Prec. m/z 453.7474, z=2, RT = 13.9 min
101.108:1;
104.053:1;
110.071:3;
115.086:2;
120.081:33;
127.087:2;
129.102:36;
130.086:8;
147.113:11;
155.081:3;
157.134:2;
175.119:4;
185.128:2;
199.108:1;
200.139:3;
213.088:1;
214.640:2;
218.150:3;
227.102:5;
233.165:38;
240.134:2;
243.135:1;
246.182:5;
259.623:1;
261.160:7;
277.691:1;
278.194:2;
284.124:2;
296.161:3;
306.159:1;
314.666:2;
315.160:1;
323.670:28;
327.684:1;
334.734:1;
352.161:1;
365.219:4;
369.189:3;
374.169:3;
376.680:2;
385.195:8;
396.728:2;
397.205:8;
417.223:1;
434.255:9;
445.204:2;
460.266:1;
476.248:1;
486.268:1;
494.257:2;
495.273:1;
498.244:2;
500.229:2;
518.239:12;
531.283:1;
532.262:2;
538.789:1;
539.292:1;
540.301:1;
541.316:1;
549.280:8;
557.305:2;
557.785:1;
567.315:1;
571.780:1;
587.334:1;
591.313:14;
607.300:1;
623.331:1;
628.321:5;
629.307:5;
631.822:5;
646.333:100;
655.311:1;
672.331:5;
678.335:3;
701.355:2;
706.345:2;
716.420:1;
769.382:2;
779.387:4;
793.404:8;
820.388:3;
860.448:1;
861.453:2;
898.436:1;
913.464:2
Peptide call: IFPDRMK, confident, 98%
Elemental formula: C41H67N11O10S; Monoisotopic mass: 905.4793 Da; Precursor error: +1.0 ppm; Matched intensity: 66%; Protein's organism: Akkermansia muciniphila; Order taken from the database: R5-M6
Peak assignments: 147.113 -> y1, 434.255 -> y3, 549.280 -> y4, 646.333 -> y5, 323.670 -> y5++, 793.404 -> y6, 397.205 -> y6++, 261.160 -> b2, 129.102 -> y1-H2O, 130.086 -> y1-NH3, 417.223 -> y3-NH3, 628.321 -> y5-H2O, 629.307 -> y5-NH3, 314.666 -> y5-H2O++, 315.160 -> y5-NH3++, 233.165 -> a2, 213.088 -> internal PD, 369.189 -> internal PDR, 500.229 -> internal PDRM, 101.108 -> imm. K, 104.053 -> imm. M, 120.081 -> imm. F

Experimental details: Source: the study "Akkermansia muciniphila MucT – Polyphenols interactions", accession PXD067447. The biological material was derived from Akkermansia muciniphila ATCC BAA-835. Experimental condition: strain: MucT (ATCC BAA-835); material: cells; medium: basal medium; treatment: vehicle control; time: 21 h. Protease used: trypsin. Acquisition: HCD on Orbitrap Exploris 480.